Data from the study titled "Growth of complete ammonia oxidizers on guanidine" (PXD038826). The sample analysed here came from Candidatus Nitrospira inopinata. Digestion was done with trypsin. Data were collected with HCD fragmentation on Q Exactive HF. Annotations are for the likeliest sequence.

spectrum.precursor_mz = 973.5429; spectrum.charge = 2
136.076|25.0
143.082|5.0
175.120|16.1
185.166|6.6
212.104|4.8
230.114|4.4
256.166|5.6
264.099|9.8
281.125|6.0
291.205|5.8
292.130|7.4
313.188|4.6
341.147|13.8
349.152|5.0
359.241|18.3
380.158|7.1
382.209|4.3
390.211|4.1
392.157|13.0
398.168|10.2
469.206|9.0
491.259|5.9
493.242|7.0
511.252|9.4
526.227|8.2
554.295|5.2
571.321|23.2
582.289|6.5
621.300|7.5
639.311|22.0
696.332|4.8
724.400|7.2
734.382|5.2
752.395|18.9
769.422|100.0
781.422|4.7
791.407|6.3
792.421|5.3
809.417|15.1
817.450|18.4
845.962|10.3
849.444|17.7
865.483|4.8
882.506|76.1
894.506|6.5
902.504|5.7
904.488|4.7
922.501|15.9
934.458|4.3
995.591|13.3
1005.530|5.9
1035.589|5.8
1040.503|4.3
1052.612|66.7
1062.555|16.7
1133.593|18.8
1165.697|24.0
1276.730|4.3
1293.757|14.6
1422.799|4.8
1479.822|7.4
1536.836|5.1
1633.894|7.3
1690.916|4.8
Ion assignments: b1 at 143.082; y1 at 175.120; GPG internal at 212.104; b2 at 256.166; b3 at 313.188; PGGE internal at 341.147; y3 at 359.241; PGGEQ internal at 469.206; y5-NH3 at 554.295; y5 at 571.321; PGGEQL internal at 582.289; y7-NH3 at 752.395; y7 at 769.422; y16++ at 817.450; y17++ at 845.962; y8-NH3 at 865.483; y8 at 882.506; y18++ at 902.504; b10-NH3 at 934.458; y9 at 995.591; y10-NH3 at 1035.589; y10 at 1052.612; y11 at 1165.697; y12-NH3 at 1276.730; y12 at 1293.757; y13 at 1422.799; y14 at 1479.822; y15 at 1536.836; y16 at 1633.894; y17 at 1690.916
Interpretation: (+43.01)-VIGPGGEQLGILPTPDALR
Assignment confidence: very likely, 85%
Modifications: carbamylation on the N-terminus
Chemical formula: C86H144N24O27
Mass error: +4.1 ppm
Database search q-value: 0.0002
Protein: Translation initiation factor IF-3 (infC, A0A0S4KP67)
Order not fixed by the main ion series: P13-T14, P15-D16, A17-L18